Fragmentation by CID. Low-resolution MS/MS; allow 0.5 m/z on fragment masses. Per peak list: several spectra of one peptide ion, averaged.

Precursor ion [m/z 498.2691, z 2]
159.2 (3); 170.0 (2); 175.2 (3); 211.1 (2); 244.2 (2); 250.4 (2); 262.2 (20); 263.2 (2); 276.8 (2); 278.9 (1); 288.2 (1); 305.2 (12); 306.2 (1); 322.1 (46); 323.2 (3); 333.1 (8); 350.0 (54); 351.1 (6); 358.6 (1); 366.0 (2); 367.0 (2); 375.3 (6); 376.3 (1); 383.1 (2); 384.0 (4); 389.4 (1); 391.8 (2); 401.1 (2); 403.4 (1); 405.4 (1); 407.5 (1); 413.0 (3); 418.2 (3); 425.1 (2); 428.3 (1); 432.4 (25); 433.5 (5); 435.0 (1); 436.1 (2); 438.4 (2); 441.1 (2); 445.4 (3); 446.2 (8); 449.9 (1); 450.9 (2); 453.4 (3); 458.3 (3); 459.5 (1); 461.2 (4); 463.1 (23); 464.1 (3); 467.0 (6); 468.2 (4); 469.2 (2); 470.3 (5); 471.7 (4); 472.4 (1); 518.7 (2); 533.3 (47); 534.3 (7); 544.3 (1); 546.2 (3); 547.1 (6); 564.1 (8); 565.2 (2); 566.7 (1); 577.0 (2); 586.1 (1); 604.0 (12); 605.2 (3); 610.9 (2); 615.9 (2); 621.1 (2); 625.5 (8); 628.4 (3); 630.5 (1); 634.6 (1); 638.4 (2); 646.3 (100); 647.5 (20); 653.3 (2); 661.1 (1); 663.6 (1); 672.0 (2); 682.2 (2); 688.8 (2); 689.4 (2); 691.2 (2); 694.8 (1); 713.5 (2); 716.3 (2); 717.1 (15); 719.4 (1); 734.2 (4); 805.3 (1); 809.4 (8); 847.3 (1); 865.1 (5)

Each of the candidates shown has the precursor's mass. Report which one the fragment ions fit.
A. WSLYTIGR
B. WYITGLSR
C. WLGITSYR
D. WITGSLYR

Option: B; peptide: WYITGLSR.

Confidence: 99%
Annotated peaks: 175.2 [y(1)], 262.2 [y(2)], 322.1 [a(2)], 333.1 [b(2)-NH3], 350.0 [b(2)], 351.1 [b(2) iso1], 375.3 [y(3)], 376.3 [y(3) iso1], 432.4 [y(4)], 433.5 [y(4) iso1], 463.1 [b(3)], 464.1 [b(3) iso1], 533.3 [y(5)], 534.3 [y(5) iso1], 546.2 [b(4)-H2O], 564.1 [b(4)], 565.2 [b(4) iso1], 628.4 [y(6)-H2O], 646.3 [y(6)], 734.2 [b(6)], 809.4 [y(7)]